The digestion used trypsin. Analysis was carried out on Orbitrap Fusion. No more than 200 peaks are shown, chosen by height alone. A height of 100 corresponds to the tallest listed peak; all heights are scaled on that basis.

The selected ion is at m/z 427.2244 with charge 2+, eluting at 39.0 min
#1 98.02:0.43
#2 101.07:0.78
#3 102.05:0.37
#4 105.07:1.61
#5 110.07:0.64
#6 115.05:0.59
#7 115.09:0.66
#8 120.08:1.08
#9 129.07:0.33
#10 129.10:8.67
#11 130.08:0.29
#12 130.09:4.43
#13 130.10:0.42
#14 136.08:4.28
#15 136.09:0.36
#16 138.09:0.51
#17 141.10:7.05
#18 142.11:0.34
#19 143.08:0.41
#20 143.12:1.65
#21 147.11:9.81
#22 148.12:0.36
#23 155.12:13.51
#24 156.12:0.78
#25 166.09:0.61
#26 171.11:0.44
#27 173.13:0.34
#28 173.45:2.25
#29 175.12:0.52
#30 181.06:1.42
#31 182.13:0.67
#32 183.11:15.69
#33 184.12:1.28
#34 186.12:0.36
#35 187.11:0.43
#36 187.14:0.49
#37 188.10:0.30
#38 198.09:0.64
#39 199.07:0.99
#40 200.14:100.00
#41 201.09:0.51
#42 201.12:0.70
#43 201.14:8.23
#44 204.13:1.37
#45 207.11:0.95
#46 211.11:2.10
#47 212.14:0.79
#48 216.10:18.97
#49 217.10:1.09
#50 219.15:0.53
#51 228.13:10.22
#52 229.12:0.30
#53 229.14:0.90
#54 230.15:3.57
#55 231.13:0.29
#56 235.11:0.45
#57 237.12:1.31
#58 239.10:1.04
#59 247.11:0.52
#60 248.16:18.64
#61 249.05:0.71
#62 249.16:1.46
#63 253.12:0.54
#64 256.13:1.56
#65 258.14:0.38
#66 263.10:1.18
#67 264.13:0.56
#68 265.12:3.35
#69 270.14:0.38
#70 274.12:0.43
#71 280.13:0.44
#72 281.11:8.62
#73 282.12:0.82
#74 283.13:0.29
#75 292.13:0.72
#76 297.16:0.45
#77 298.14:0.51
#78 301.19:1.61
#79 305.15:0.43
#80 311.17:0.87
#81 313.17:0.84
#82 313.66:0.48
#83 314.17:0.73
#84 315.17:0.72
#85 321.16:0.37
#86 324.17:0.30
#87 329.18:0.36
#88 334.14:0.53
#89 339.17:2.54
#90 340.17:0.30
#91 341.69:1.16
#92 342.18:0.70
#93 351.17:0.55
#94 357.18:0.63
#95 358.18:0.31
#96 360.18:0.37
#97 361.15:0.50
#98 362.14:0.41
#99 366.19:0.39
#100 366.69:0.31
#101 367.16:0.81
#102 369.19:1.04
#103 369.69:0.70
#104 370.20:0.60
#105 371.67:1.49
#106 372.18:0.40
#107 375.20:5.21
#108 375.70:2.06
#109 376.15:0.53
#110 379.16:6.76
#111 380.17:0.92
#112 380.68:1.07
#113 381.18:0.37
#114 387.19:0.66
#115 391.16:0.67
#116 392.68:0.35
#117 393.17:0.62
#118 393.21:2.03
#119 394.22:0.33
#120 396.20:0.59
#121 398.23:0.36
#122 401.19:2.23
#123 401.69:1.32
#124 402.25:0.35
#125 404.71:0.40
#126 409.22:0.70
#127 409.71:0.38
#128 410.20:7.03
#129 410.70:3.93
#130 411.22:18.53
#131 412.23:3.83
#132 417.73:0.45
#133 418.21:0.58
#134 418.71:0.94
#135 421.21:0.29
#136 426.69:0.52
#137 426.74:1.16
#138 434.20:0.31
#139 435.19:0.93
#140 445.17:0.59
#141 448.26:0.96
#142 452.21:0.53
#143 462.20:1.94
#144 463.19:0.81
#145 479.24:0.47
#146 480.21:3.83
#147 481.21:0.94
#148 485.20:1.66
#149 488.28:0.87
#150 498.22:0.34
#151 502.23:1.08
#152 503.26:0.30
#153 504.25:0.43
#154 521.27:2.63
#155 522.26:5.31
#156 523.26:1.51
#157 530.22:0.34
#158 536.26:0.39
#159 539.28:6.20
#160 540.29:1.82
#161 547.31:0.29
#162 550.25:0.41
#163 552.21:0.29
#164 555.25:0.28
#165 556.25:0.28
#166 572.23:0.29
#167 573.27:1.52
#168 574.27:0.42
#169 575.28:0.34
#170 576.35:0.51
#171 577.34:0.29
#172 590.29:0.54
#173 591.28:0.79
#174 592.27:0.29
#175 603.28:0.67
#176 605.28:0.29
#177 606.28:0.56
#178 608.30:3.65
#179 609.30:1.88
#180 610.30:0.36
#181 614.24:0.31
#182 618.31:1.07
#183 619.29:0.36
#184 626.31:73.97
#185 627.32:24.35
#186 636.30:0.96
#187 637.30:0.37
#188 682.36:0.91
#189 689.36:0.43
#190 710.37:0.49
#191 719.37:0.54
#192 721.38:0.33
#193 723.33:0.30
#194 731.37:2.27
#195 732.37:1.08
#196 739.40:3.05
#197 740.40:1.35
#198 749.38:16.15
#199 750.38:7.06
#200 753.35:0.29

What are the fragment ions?
mz,ion
147.11,y1 +K
248.16,y2 +T
411.22,y3 +Y
539.28,y4 +Q
270.14,y4^2
626.31,y5 +S
313.66,y5^2
739.40,y6 +I
370.20,y6^2
228.13,b2 +NI
315.17,b3 +S
606.28,b5 +QY
129.10,y1-H2O
130.09,y1-NH3
230.15,y2-H2O
231.13,y2-NH3
393.21,y3-H2O
521.27,y4-H2O
522.26,y4-NH3
608.30,y5-H2O
305.15,y5-NH3^2
721.38,y6-H2O
211.11,b2-NH3
297.16,b3-H2O
298.14,b3-NH3
200.14,a2
418.21,p-H2O^2
418.71,p-NH3^2
173.13,internal-IS-CO
183.11,internal-IS-H2O
188.10,internal-SQ-CO
198.09,internal-SQ-H2O
201.12,internal-IS
216.10,internal-SQ
237.12,internal-YT-CO
247.11,internal-YT-H2O
264.13,internal-QY-CO
265.12,internal-YT
292.13,internal-QY
311.17,internal-ISQ-H2O
329.18,internal-ISQ
361.15,internal-SQY-H2O
379.16,internal-SQY
480.21,internal-SQYT
101.07,immonium Q
136.08,immonium Y
130.10,y1-H2O+i
148.12,y1+i
184.12,internal-IS-H2O+i
201.14,a2+i
217.10,internal-SQ+i
229.14,b2+i
249.16,y2+i
394.22,y3-H2O+i
412.23,y3+i
481.21,internal-SQYT+i
523.26,y4-NH3+i
540.29,y4+i
627.32,y5+i
740.40,y6+i

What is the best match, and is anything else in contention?
NISQYTK 99%

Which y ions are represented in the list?
y1, y2, y3, y4, y5 and y6.

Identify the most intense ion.
Peak at m/z 200.14, assigned a2: the first 2 residues (NI), charge 1+, minus CO.

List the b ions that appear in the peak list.
b2, b3 and b5.